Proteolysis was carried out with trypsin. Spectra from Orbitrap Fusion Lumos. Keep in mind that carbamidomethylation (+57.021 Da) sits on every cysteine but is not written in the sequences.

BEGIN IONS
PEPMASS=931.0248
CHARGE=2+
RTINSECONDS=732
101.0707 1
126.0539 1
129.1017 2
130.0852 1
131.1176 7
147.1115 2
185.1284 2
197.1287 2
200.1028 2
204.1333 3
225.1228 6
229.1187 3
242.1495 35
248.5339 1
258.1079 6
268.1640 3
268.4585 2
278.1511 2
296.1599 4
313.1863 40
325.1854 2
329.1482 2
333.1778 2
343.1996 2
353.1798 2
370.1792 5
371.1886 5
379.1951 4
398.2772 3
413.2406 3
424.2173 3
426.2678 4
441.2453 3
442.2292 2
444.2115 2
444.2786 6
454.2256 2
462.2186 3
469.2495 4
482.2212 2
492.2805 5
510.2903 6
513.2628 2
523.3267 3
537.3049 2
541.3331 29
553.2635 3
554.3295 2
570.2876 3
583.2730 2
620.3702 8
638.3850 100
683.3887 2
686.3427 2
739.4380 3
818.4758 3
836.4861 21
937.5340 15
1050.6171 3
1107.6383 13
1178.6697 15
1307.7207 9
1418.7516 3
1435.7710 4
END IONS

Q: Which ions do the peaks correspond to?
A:
147.1115 y_1 +K
444.2786 y_4 +PSL
541.3331 y_5 +P
638.3850 y_6 +P
739.4380 y_7 +T
836.4861 y_8 +P
937.5340 y_9 +T
1050.6171 y_10 +L
1107.6383 y_11 +G
1178.6697 y_12 +A
1307.7207 y_13 +E
1435.7710 y_14 +Q
242.1495 b_2 +LQ
313.1863 b_3 +A
426.2678 b_4 +L
554.3295 b_5 +Q
129.1017 y_1-H2O
130.0852 y_1-NH3
523.3267 y_5-H2O
620.3702 y_6-H2O
818.4758 y_8-H2O
1418.7516 y_14-NH3
225.1228 b_2-NH3
296.1599 b_3-NH3
537.3049 b_5-NH3
398.2772 a_4
185.1284 int. AL
200.1028 int. QA
258.1079 int. QE
343.1996 int. AGLT
353.1798 int. LQE-H2O
371.1886 int. LQE
379.1951 int. PPPS
413.2406 int. LTPT
441.2453 int. QALQ
442.2292 int. ALQE
492.2805 int. PPPSL
101.0707 imm Q

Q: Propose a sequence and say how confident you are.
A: LQALQEAGLTPTPPPSLK
Probability correct: 0.99

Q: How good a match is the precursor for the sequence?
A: The deviation from the calculated m/z of 931.0251 is -0.3 ppm.

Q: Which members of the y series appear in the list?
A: y1, y4, y5, y6, y7, y8, y9, y10, y11, y12, y13 and y14.

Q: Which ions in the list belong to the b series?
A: b2, b3, b4 and b5.

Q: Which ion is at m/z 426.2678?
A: m/z 426.2678 = b_4; the first 4 residues (LQAL), charge 1+.